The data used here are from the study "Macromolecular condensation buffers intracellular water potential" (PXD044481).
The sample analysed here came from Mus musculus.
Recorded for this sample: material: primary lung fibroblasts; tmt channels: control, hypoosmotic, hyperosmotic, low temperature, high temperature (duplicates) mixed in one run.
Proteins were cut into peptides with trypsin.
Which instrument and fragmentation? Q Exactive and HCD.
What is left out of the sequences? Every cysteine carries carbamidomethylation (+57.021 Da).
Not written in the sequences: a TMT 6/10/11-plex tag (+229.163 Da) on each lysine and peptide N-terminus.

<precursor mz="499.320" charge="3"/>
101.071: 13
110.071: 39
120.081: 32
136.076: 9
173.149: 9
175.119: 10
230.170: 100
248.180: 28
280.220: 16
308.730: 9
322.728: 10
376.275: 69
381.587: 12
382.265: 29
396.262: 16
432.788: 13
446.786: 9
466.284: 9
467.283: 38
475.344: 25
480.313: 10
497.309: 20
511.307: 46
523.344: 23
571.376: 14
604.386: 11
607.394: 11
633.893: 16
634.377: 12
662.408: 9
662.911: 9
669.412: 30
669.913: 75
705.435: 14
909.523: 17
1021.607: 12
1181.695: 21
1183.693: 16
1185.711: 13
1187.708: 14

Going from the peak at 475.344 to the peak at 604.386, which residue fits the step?
Gap: 129.042 | Match: glutamate (E) | Residue mass: 129.043

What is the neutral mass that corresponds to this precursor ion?
The neutral mass is 1494.938 Da, from (m/z − 1.00728) × 3.

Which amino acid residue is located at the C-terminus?
K (lysine).

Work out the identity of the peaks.
| m/z | ion |
|---|---|
| 230.170 | tag ion |
| 376.275 | y1 |
| 511.307 | b5++ |
| 120.081 | imm F |
| 475.344 | y2 |
| 909.523 | y6 |
| 396.262 | b3++ |
| 705.435 | y4 |
| 1021.607 | b5 |
| 604.386 | y3 |
| 322.728 | b2++ |
| 446.786 | b4++ |

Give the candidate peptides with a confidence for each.
KGFTEVK
Estimated probability: 99%

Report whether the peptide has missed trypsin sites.
The number of missed sites is 1: after K1.

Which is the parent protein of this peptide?
Caldesmon 1 (Cald1, E9QA15), residues 463 to 469.

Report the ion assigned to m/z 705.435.
The peak at m/z 705.435 is y4: the last 4 residues (TEVK), charge 1+.

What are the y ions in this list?
y1, y2, y3, y4 and y6.